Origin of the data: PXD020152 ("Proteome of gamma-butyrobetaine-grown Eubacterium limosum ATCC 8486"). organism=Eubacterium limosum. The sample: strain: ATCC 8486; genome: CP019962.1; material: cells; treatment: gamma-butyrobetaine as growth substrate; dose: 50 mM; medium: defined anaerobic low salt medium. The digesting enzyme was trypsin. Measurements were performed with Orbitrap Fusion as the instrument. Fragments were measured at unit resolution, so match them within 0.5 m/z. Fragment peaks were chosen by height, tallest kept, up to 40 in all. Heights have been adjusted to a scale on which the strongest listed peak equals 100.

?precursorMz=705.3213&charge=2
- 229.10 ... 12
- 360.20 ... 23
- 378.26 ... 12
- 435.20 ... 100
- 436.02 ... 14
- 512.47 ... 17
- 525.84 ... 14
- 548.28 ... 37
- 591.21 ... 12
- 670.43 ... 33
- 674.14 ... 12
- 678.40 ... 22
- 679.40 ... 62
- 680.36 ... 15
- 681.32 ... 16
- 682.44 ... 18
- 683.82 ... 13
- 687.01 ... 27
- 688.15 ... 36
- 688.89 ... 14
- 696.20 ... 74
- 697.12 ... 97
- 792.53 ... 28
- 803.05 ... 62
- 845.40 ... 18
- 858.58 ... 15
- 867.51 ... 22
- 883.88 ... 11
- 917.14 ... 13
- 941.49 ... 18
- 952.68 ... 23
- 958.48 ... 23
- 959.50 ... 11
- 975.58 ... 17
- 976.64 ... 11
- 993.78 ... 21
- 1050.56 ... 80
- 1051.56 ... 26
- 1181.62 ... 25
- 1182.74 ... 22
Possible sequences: {"NNMGNSLMIGC(+57.02)AK": 0.99}
Modified residues: carbamidomethylation on C11
Mass error: +1.4 ppm
Explained intensity: 57%
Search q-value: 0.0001
Precursor neutral mass: 1408.628 Da
Stretches of unproven order: N5-S6, C11-K13
Fragment ions:
- 229.10: b2
- 360.20: b3
- 378.26: y3
- 435.20: y4
- 436.02: y4 M+1
- 525.84: y10++
- 548.28: y5
- 679.40: y6
- 680.36: y6 M+1
- 696.20: prec-H2O++
- 792.53: y7
- 845.40: b8-NH3
- 958.48: b9-NH3
- 959.50: b9-NH3 M+1
- 975.58: b9
- 976.64: b9 M+1
- 993.78: y9
- 1050.56: y10
- 1051.56: y10 M+1
- 1181.62: y11
- 1182.74: y11 M+1